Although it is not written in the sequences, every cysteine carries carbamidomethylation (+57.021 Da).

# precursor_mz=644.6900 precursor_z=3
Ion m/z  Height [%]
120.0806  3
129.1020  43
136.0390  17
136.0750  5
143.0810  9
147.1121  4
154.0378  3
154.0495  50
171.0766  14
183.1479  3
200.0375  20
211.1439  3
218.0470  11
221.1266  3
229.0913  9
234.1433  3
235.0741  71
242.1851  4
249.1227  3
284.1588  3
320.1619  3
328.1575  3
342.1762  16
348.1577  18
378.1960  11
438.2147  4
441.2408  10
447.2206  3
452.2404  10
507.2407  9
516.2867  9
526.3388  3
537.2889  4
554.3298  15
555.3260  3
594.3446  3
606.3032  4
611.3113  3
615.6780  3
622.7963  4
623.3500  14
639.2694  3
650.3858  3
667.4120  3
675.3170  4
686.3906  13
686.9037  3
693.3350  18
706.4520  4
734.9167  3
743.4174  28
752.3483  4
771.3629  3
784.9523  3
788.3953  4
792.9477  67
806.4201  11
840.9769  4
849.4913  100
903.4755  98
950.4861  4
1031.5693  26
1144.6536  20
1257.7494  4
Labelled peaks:
m/z 147.1121: y1
m/z 234.1433: y2
m/z 378.1960: y4
m/z 507.2407: y5
m/z 606.3032: y6
m/z 693.3350: y7
m/z 806.4201: y8
m/z 903.4755: y9
m/z 452.2404: y9^2
m/z 1031.5693: y10
m/z 516.2867: y10^2
m/z 1144.6536: y11
m/z 1257.7494: y12
m/z 686.3906: y13^2
m/z 743.4174: y14^2
m/z 792.9477: y15^2
m/z 849.4913: y16^2
m/z 615.6780: y17^3
m/z 235.0741: b2
m/z 348.1577: b3
m/z 447.2206: b4
m/z 675.3170: b6
m/z 788.3953: b7
m/z 129.1020: y1-H2O
m/z 840.9769: y16-NH3^2
m/z 171.0766: b2-CH4SO
m/z 284.1588: b3-CH4SO
m/z 611.3113: b6-CH4SO
m/z 771.3629: b7-NH3
m/z 320.1619: a3
m/z 623.3500: p-CH4SO^3
m/z 183.1479: PI-CO internal
m/z 211.1439: PI internal
m/z 229.0913: NN internal
m/z 242.1851: LK internal
m/z 328.1575: VNN internal
m/z 342.1762: NNL internal
m/z 441.2408: IVNN internal
Possible sequences:
#1 SM(+15.99)IVNNLLKPISVEGSSK (0.90)
Chemical formula: C83H146N22O28S; Calculated mass: 1931.0398 Da; Precursor error: +4.3 ppm; Intensity explained: 78%; Cleavages seen: 16 of 17; Taxon: Homo sapiens; Precursor neutral mass: 1931.048 Da; Order taken from the database: G15-S16

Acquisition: The sample comes from Homo sapiens. Fragmentation: HCD.